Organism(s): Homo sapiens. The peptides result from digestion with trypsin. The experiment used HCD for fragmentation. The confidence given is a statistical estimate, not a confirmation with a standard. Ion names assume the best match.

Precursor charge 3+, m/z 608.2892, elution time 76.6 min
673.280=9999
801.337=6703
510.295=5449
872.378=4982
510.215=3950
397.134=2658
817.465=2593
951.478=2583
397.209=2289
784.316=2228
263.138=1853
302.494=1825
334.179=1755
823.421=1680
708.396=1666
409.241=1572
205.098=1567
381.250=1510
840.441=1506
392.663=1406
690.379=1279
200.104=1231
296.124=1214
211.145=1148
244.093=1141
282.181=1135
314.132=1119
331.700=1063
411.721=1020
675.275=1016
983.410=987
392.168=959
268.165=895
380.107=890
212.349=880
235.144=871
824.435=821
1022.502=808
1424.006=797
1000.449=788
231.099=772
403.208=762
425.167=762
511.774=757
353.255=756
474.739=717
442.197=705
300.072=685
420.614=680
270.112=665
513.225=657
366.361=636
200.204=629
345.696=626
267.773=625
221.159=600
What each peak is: 397.134 y_2 +C(+119.00)R, 510.215 y_3 +L, 673.280 y_4 +Y, 801.337 y_5 +Q, 872.378 y_6 +A, 1000.449 y_7 +Q, 211.145 b_2 +LP, 282.181 b_3 +A, 381.250 b_4 +V, 510.295 b_5 +E, 708.396 b_7 +PT, 823.421 b_8 +D, 951.478 b_9 +Q, 1022.502 b_10 +A, 380.107 y_2-NH3, 784.316 y_5-NH3, 392.663 y_5-NH3²⁺, 983.410 y_7-NH3, 690.379 b_7-H2O, 353.255 a_4, 200.104 int(QA), 244.093 int(DQ), 268.165 int(PAV), 397.209 int(PAVE), 442.197 int(PTDQ)
What it could be:
1. LPAVEPTDQAQYLC(+119.00)R (prob. 85%)
Modifications: cysteinylation on C14 | Chemical formula: C77H123N21O26S2 | Precursor error: +3.7 ppm | Cleavages seen: 11 of 14 | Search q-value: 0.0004 | Source protein: Basement membrane-specific heparan sulfate proteoglycan core protein (HSPG2, P98160) | Residues the ladder does not order: L1-P2, P6-T7, C14-R15